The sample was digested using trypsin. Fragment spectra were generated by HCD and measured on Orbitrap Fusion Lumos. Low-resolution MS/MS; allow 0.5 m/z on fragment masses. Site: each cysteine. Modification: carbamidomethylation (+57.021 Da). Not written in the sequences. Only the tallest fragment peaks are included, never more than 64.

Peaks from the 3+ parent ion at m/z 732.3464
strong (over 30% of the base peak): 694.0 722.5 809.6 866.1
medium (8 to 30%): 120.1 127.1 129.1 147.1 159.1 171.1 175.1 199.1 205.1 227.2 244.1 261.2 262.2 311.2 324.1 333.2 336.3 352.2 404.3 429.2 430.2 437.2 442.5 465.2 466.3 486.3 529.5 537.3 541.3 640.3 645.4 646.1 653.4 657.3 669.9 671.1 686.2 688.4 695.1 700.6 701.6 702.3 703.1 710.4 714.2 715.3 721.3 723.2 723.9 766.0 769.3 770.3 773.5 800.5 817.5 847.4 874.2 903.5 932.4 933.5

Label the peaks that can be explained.
120.1 F immonium | 175.1 y1 | 205.1 b2 | 244.1 y2-H2O | 262.2 y2 | 324.1 a3 | 333.2 y3 | 352.2 b3 | 404.3 y4 | 437.2 a4 | 465.2 b4 | 541.3 y5 | 640.3 y6 | 645.4 y11²⁺ | 694.0 y12²⁺ | 722.5 y13²⁺ | 766.0 y14²⁺ | 769.3 y7 or b14-H2O²⁺ | 809.6 y15²⁺ | 866.1 y16²⁺ | 932.4 y8 | 933.5 y8 M+1

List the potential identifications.
GM[+15.9949]FLISSGPPEMYEVHAASR
P(correct): 99%

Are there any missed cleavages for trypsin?
None present.

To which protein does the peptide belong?
Rho guanine nucleotide exchange factor 2 (Arhgef2, Q60875), residues 538 to 557.